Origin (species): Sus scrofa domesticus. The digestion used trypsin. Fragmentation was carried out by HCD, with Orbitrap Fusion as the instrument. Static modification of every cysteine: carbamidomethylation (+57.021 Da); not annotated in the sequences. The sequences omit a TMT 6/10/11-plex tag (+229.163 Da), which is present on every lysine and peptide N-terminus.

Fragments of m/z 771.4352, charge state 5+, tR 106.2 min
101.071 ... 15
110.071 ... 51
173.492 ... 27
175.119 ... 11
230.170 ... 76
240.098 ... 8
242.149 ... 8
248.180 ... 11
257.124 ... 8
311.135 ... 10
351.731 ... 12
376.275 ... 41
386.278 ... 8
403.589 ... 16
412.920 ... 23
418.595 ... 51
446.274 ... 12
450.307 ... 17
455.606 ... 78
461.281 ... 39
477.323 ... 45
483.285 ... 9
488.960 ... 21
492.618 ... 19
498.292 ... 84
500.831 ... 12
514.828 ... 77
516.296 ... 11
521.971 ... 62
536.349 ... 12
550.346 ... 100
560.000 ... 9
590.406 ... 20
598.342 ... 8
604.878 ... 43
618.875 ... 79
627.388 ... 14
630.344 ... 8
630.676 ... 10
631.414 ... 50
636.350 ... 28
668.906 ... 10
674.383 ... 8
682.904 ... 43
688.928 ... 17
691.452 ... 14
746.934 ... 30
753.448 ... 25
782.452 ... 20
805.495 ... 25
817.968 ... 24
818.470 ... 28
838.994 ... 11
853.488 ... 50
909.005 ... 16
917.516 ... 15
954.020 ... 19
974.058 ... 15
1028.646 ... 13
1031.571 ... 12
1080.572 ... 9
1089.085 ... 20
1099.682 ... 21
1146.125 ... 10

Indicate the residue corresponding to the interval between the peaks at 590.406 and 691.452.
The residue matching the gap of 101.046 is threonine (T), residue mass 101.048.

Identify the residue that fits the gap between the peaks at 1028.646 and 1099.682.
Difference 71.036, in line with alanine (A) (residue mass 71.037).

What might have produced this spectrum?
#1 KALQEAHQQALDDLQAEEDKVNTLTK [99%]

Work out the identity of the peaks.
[(101.07, "immonium Q"), (110.07, "immonium H"), (230.17, "cleaved tag"), (242.15, "internal-LQ"), (257.12, "internal-QQ"), (376.28, "y1"), (386.28, "b3(2+)"), (412.92, "b7(3+)"), (450.31, "b4(2+)"), (455.61, "b8(3+)"), (477.32, "y2"), (498.29, "b9(3+)"), (514.83, "b5(2+)"), (521.97, "b10(3+)"), (550.35, "b6(2+)"), (590.41, "y3"), (618.88, "b7(2+)"), (631.41, "y7(2+)"), (636.35, "b13(3+)"), (682.90, "b8(2+)"), (688.93, "y8(2+)"), (691.45, "y4"), (746.93, "b9(2+)"), (753.45, "y9(2+)"), (782.45, "b10(2+)"), (805.50, "y5"), (817.97, "y10(2+)"), (818.47, "y10(2+)+i"), (838.99, "b11(2+)"), (853.49, "y11(2+)"), (909.01, "y12-NH3(2+)"), (917.52, "y12(2+)"), (954.02, "b13(2+)"), (974.06, "y13(2+)"), (1028.65, "b5"), (1031.57, "y14(2+)"), (1080.57, "y15-NH3(2+)"), (1089.09, "y15(2+)"), (1099.68, "b6")]

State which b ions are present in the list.
b3, b4, b5, b6, b7, b8, b9, b10, b11 and b13.

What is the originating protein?
Myosin-7 (MYH7, P79293), residues 997 to 1022; number of other genes with the same peptide: 22.

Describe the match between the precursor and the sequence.
Since the calculated m/z is 771.4354, the error works out to -0.2 ppm.